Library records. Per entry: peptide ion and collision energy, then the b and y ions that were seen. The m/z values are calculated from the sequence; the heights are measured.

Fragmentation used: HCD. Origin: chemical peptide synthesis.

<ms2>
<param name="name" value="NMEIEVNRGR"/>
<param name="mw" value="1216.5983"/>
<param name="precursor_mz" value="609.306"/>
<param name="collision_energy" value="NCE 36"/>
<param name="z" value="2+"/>
<masses>246.091 175.119 375.133 422.243 301.180 552.285 730.395 972.522 232.140 843.480</masses>
<heights>100 89 87 67 50 45 34 18 17 14</heights>
<annotation>"b2" "y1" "b3" "y7^2" "y5^2" "y9^2" "y6" "y8" "y2" "y7"</annotation>
</ms2>

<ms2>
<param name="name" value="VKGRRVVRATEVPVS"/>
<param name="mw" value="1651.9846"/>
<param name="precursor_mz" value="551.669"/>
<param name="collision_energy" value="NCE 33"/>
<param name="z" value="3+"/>
<masses>676.418 626.883 302.171 774.478 106.050 299.201 476.320 401.239 205.118 724.944 713.418 562.362 441.293 606.857 1056.605 511.838 348.735 228.171 398.269</masses>
<heights>100 45 25 17 14 3 2 2 2 2 2 1 1 1 1 1 1 1 1</heights>
<annotation>"b12^2" "b11^2" "y3" "b14^2" "y1" "b5^2" "b8^2" "y4" "y2" "b13^2" "y13^2" "b10^2" "b4" "y11^2" "y10" "b9^2" "b6^2" "b2" "b7^2"</annotation>
</ms2>

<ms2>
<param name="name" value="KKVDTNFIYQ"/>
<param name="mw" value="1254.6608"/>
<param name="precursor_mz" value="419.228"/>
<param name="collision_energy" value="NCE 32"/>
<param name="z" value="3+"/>
<masses>147.076 833.452 686.383 310.140 946.536 129.102 417.229 471.293 572.340 257.197 343.695 356.266</masses>
<heights>100 42 21 11 9 9 8 6 5 5 3 3</heights>
<annotation>"y1" "b7" "b6" "y2" "b8" "b2^2" "b7^2" "b4" "b5" "b2" "b6^2" "b3"</annotation>
</ms2>

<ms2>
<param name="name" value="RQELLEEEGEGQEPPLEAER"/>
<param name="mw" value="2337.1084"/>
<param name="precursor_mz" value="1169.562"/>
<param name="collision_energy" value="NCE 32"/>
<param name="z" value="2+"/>
<masses>811.431 1527.692 175.119 1125.553 375.199 1213.570 1311.618 1027.505 769.420 898.463 414.210 1440.660 1963.924 640.378 527.294 285.167 940.473 1924.913 714.378 304.162 1811.829 764.350 1084.527 504.241 812.876 1068.532 1698.745</masses>
<heights>100 53 28 25 22 21 18 17 16 12 11 9 6 5 4 4 4 4 4 2 2 2 2 2 2 2 2</heights>
<annotation>"y7" "b13" "y1" "y10" "y3" "b10" "y12" "b8" "b6" "b7" "b3" "y13" "b17" "b5" "b4" "b2" "y8" "y17" "y6" "y2" "y16" "b13^2" "b9" "y4" "b14^2" "y9" "y15"</annotation>
</ms2>

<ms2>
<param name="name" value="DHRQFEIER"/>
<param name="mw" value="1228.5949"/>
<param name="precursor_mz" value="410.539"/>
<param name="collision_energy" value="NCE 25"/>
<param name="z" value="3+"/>
<masses>489.262 411.211 417.246 407.186 546.288 253.093 269.130 342.664 304.162 175.119 693.357 537.253 557.791 205.101 409.194 463.728 813.364 821.415 209.126 684.321 347.182</masses>
<heights>100 96 71 58 38 33 24 23 23 23 11 10 9 8 8 5 5 4 3 3 2</heights>
<annotation>"y7^2" "y6^2" "y3" "b6^2" "y4" "b2" "b4^2" "b5^2" "y2" "y1" "y5" "b4" "y8^2" "b3^2" "b3" "b7^2" "b6" "y6" "y3^2" "b5" "y5^2"</annotation>
</ms2>

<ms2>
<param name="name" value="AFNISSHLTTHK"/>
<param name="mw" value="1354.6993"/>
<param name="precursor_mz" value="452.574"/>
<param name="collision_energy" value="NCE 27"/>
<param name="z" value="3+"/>
<masses>569.304 455.741 512.283 910.474 219.113 642.838 486.267 333.156 599.351 368.709 412.225 823.442 147.113 736.410 284.172 385.219 1023.558</masses>
<heights>100 34 29 26 25 18 9 8 7 7 7 6 6 4 3 3 1</heights>
<annotation>"y10^2" "y8^2" "y9^2" "y8" "b2" "y11^2" "y4" "b3" "y5" "y6^2" "y7^2" "y7" "y1" "y6" "y2" "y3" "y9"</annotation>
</ms2>

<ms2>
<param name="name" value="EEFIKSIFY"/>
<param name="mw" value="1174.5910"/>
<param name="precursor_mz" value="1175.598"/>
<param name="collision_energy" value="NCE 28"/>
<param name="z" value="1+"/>
<masses>406.161 734.372 657.361 847.456 519.245 994.524 259.092 647.340 770.445 329.150 917.513</masses>
<heights>100 71 51 51 40 34 27 13 11 7 5</heights>
<annotation>"b3" "b6" "y5" "b7" "b4" "b8" "b2" "b5" "y6" "y2" "y7"</annotation>
</ms2>

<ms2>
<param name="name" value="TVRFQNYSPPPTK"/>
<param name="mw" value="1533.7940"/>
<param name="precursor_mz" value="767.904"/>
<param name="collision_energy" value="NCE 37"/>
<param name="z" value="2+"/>
<masses>442.266 996.490 539.319 345.213 746.394 909.458 498.749 455.233 547.275 147.113 632.352 357.224 248.160 1093.542 201.123 1031.516 373.701 595.801 626.351</masses>
<heights>100 98 53 35 30 21 14 14 13 12 10 10 9 9 8 8 6 5 4</heights>
<annotation>"y4" "b8" "y5" "y3" "b6" "b7" "b8^2" "b7^2" "b9^2" "y1" "b5" "b3" "y2" "b9" "b2" "y9" "b6^2" "b10^2" "y6"</annotation>
</ms2>

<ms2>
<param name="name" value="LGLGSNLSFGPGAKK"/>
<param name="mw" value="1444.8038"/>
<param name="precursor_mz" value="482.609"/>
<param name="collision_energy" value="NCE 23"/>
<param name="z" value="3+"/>
<masses>666.867 581.814 638.356 171.113 553.304 704.409 557.341 791.441 500.319 284.197 542.293 352.708 147.113 509.788 396.224 250.663 650.356 655.377 341.218 279.174 452.766 742.409 275.208 403.266</masses>
<heights>100 50 47 16 7 6 6 5 4 3 3 3 2 2 2 2 2 2 1 1 1 1 1 1</heights>
<annotation>"y14^2" "y12^2" "y13^2" "b2" "y11^2" "y7" "y6" "y8" "y5" "b3" "b6" "y7^2" "y1" "y10^2" "y8^2" "y5^2" "b14^2" "b7" "b4" "y6^2" "y9^2" "b8" "y2" "y4"</annotation>
</ms2>

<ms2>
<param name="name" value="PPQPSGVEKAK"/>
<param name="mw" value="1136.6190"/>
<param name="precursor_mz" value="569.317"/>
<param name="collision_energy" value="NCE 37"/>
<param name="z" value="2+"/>
<masses>815.462 218.150 323.171 792.389 147.113 663.346 920.484 346.245 520.790 1040.573 496.264 475.287 718.409 195.113 408.235 631.377 564.278 991.521 943.521 507.256 574.356 420.224 359.708 472.264 460.745 287.682</masses>
<heights>100 34 31 29 23 18 16 16 14 13 12 11 10 8 8 7 7 5 3 3 2 2 1 1 1 1</heights>
<annotation>"y8" "y2" "b3" "b8" "y1" "b7" "b9" "y3" "y10^2" "y10" "b10^2" "y4" "y7" "b2" "y8^2" "y6" "b6" "b10" "y9" "b5" "y5" "b4" "y7^2" "y9^2" "b9^2" "y5^2"</annotation>
</ms2>

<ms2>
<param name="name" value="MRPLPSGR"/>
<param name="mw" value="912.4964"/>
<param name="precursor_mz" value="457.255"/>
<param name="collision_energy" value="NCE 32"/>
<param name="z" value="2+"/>
<masses>626.362 288.149 416.225 498.286 175.119 313.685 739.392 391.735 682.370 529.309 298.173 232.140 208.616 319.172 385.202 249.646 595.338 341.689 370.200</masses>
<heights>100 33 24 13 10 7 6 5 4 3 1 1 1 1 1 1 1 1 1</heights>
<annotation>"y6" "b2" "y4" "b4" "y1" "y6^2" "b7" "y7^2" "b6" "y5" "b5^2" "y2" "y4^2" "y3" "b3" "b4^2" "b5" "b6^2" "b7^2"</annotation>
</ms2>

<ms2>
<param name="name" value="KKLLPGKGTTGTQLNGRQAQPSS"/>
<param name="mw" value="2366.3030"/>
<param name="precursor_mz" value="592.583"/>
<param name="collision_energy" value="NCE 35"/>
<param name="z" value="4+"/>
<masses>290.135 129.102 693.399 650.713 483.365 655.893 975.566 257.197 106.050 370.281 627.034 591.864 193.082 712.435 383.271 944.454 876.018 1039.595 512.829 437.598 394.912 529.273</masses>
<heights>100 71 60 45 34 31 24 20 18 14 12 11 10 10 8 6 4 4 4 4 3 2</heights>
<annotation>"y3" "b2^2" "b20^3" "b19^3" "b4" "b13^2" "b19^2" "b2" "y1" "b3" "b18^3" "b12^2" "y2" "b14^2" "b7^2" "y9" "b17^2" "b20^2" "b10^2" "b13^3" "b12^3" "y10^2"</annotation>
</ms2>